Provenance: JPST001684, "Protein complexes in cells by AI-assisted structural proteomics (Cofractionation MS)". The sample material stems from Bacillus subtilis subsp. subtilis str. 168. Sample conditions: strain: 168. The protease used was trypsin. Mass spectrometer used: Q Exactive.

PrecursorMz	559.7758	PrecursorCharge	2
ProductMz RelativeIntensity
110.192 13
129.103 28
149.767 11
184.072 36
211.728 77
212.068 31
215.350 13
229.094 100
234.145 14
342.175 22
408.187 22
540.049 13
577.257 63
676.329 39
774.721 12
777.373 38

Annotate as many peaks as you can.
* 234.145 = y2 +SK
* 577.257 = y6
* 676.329 = y7 +V
* 777.373 = y8 +T
* 229.094 = b2 +NN
* 342.175 = b3 +L
* 129.103 = y1-H2O
* 212.068 = b2-NH3

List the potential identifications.
1. NNLTVGGDNSK, 0.99

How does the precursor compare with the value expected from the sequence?
From the calculated m/z, 559.7755, an error of +0.6 ppm follows.